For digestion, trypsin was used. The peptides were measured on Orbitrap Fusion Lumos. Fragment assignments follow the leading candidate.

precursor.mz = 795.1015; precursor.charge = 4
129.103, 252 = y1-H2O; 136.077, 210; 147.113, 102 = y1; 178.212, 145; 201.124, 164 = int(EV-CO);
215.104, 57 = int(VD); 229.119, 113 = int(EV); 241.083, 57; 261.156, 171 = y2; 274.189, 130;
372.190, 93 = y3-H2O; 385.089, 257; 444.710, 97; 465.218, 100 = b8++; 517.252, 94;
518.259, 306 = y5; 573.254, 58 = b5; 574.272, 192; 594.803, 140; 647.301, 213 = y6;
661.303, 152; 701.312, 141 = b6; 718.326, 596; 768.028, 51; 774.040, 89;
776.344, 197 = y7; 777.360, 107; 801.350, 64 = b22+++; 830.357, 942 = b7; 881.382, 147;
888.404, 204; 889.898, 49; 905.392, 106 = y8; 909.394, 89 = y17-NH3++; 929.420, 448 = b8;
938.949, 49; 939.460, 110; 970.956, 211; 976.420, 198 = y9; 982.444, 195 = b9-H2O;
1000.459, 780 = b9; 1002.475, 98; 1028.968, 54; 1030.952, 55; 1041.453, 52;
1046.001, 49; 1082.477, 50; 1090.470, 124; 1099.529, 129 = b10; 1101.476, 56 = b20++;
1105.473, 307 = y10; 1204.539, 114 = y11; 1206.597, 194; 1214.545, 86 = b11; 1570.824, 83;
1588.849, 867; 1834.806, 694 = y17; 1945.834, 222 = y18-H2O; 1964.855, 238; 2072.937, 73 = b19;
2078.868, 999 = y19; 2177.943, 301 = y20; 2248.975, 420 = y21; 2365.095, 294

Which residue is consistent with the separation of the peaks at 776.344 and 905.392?
Spacing 129.048 -> glutamate (E), residue mass 129.043.

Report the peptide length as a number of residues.
It contains 29 residues.

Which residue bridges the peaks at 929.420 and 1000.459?
Measured gap 71.039 versus residue mass 71.037: a match to alanine (A).

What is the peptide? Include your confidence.
KEEGEQEVAVDEGSDENKVEAEEEGAENK - very strong

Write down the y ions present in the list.
y1, y2, y5, y6, y7, y8, y9, y10, y11, y17, y19, y20 and y21.

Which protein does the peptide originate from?
High mobility group nucleosome-binding domain-containing protein 5 (Hmgn5, Q9JL35), residues 363 to 391.

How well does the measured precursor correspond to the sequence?
Referenced to the computed m/z of 795.1011, the error is +0.5 ppm.